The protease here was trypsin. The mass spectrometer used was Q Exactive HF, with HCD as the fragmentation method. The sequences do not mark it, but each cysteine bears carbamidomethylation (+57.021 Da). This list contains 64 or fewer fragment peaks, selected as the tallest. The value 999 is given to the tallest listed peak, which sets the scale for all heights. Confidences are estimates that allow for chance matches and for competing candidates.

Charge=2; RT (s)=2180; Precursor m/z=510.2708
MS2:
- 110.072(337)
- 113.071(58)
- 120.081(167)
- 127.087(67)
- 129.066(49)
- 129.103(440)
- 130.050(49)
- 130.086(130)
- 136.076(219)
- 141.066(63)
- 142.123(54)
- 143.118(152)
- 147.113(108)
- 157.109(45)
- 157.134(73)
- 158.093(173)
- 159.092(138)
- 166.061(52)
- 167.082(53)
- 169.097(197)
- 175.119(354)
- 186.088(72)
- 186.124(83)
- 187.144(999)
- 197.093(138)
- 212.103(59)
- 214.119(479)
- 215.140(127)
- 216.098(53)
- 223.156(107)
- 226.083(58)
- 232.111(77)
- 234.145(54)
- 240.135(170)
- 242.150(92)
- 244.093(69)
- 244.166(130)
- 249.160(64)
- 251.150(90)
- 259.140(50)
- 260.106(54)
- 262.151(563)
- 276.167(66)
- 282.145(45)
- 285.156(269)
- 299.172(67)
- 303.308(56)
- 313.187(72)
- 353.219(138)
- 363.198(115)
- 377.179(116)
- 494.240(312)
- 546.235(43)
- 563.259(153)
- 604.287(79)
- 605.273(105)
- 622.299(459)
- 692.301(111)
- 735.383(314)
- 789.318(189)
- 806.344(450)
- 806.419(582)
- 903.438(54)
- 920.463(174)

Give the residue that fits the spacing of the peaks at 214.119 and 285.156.
Here the gap is 71.037, a match for alanine (A) with its residue mass of 71.037.

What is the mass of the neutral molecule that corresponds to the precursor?
Evaluating 2 × (m/z − 1.00728) gives 1018.527 Da.

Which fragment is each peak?
175.119 y1 +R
276.167 y2 +T
363.198 y3 +S
494.240 y4 +M
622.299 y5 +Q
735.383 y6 +L
806.419 y7 +A
920.463 y8 +N
214.119 b2 +VN
285.156 b3 +A
157.109 y1-H2O
158.093 y1-NH3
259.140 y2-NH3
604.287 y5-H2O
605.273 y5-NH3
903.438 y8-NH3
197.093 b2-NH3
186.124 a2
299.172 NAL internal
313.187 ALQ internal

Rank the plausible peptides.
  VNALQMSTR 99%

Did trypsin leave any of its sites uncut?
Missed cleavages: none.